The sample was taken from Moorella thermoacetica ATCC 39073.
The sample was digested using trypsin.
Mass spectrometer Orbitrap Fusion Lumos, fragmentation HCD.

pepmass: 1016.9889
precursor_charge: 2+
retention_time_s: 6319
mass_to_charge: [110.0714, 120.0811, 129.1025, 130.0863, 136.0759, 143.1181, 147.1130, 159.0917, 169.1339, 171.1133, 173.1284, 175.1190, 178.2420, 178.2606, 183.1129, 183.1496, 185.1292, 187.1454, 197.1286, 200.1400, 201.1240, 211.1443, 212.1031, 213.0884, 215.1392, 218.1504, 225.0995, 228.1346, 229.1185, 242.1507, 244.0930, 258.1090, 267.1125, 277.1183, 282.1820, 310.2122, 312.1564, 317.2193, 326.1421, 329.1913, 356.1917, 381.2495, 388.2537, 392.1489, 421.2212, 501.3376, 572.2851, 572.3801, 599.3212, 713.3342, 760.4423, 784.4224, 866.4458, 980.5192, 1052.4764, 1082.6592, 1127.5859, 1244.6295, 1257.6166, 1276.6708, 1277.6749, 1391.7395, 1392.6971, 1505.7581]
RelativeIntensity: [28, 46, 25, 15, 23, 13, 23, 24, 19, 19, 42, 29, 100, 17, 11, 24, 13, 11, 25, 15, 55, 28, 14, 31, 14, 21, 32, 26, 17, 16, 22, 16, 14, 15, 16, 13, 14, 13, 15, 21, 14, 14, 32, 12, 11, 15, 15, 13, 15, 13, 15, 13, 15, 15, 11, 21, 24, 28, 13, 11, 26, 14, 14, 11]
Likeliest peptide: SLFEDNAEFGYGMALAVAK
Estimated confidence: 99%
Modifications: none
Elemental formula: C92H137N21O29S
Calculated monoisotopic mass: 2031.9612 Da
Precursor error: +1.0 ppm
Explained intensity: 33%
Termini: one end was not made by the enzyme
Stretches of unproven order: S1-L2, F3-E8, G10-Y11, G12-M13
Peak identities:
y1: 147.1130
y2: 218.1504
y3: 317.2193
y4: 388.2537
y5: 501.3376
y6: 572.3801
y8: 760.4423
y10: 980.5192
y11: 1127.5859
b2: 201.1240
y1-H2O: 129.1025
y1-NH3: 130.0863
y2-H2O: 200.1400
b2-H2O: 183.1129
a2: 173.1284
internal AVA: 242.1507
internal FED: 392.1489
imm. F: 120.0811
imm. Y: 136.0759